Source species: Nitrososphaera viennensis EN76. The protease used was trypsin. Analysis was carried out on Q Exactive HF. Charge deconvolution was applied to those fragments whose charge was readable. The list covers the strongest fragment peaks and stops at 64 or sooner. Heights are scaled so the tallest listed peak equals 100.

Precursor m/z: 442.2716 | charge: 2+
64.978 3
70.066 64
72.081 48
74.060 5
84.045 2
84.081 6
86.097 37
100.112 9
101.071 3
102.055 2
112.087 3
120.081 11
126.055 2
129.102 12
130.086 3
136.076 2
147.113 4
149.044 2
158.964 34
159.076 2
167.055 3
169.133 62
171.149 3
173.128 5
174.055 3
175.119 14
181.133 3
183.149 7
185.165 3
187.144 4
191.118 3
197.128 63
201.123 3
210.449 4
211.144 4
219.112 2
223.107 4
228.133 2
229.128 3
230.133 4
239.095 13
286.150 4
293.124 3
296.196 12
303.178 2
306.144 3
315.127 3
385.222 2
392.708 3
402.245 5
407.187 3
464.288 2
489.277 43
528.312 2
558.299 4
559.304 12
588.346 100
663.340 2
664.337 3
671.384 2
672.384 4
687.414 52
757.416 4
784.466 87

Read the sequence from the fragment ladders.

The 2+ precursor ion, m/z 442.2716, has neutral mass 882.529 Da.

y ladder, starting at 19.018 for water plus a proton, read from the C-terminus:
y1 175.119: +156.101 = R
y2 303.178: +128.059 = Q
y3 402.245: +99.067 = V
y4 489.277: +87.032 = S
y5 588.346: +99.069 = V
y6 687.414: +99.068 = V
y7 784.466: +97.052 = P
Intact peptide (MH+) less the final y ion: 99.07 = V

Take a proton (1.007) as the start and read the b series from the N-terminus:
b2 197.128: +196.121 = maybe P + V; order not shown
b3 296.196: +99.068 = V

Matched to VPVVSVQR, 882.529 Da calc.

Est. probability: 0.99
Annotation: 70.066: imm(P), 72.081: imm(V), 84.045: imm(Q-NH3), 101.071: imm(Q), 112.087: imm(R-NH3), 169.133: a2, 175.119: y1, 197.128: b2, 228.133: int(VQ), 286.150: y2-NH3, 296.196: b3, 303.178: y2, 385.222: y3-NH3, 402.245: y3, 464.288: b5-H2O, 489.277: y4, 588.346: y5, 687.414: y6, 784.466: y7